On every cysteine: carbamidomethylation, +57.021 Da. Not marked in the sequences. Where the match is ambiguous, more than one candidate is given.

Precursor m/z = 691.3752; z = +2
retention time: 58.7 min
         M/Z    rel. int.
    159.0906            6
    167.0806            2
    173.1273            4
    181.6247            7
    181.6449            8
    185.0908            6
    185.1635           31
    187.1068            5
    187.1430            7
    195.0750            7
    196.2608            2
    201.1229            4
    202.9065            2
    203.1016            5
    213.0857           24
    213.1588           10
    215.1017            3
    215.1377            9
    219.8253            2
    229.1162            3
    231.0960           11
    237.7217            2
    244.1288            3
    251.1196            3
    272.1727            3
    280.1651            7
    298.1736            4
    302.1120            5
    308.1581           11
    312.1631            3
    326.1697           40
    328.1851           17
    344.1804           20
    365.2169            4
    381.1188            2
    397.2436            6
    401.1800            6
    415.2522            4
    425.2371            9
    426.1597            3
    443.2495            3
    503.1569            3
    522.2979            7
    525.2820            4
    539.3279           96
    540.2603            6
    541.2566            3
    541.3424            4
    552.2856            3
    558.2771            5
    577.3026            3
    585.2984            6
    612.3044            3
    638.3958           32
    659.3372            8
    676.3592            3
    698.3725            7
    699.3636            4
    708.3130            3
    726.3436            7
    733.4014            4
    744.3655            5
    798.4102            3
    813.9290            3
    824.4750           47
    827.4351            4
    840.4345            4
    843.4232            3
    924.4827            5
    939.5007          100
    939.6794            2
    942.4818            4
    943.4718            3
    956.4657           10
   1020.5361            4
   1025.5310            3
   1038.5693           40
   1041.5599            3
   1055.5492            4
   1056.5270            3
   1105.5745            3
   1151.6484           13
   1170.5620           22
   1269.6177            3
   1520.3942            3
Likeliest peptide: ETLVDWVPIGPR, probability 0.99
PTMs: none; Matched intensity: 71%; Bond coverage: 7 of 11; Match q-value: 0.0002; Source protein: Vesicular-fusion protein SEC18 (SEC18, P18759); Species: Saccharomyces cerevisiae; Neutral mass: 1380.736 Da; Order not shown by the fragments: E1-T2, P8-G10, P11-R12
Annotation:
m/z 272.1727: y2
m/z 539.3279: y5
m/z 638.3958: y6
m/z 824.4750: y7
m/z 939.5007: y8
m/z 1038.5693: y9
m/z 1151.6484: y10
m/z 231.0960: b2
m/z 344.1804: b3
m/z 443.2495: b4
m/z 558.2771: b5
m/z 843.4232: b7
m/z 312.1631: y3-NH3
m/z 522.2979: y5-NH3
m/z 213.0857: b2-H2O
m/z 326.1697: b3-H2O
m/z 425.2371: b4-H2O
m/z 540.2603: b5-H2O
m/z 726.3436: b6-H2O
m/z 203.1016: a2
m/z 415.2522: a4
m/z 185.1635: int. LV-CO
m/z 187.1068: int. VD-CO
m/z 187.1430: int. TL-CO
m/z 213.1588: int. LV
m/z 215.1017: int. VD
m/z 215.1377: int. TL
m/z 302.1120: int. DW
m/z 328.1851: int. LVD
m/z 365.2169: int. PIGP
m/z 401.1800: int. VDW
m/z 159.0906: Imm-W

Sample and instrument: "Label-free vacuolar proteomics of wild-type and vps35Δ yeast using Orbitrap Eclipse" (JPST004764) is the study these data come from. The sample is from Saccharomyces cerevisiae. Proteins were subjected to digestion with trypsin. Run on Orbitrap Eclipse, fragmented with HCD.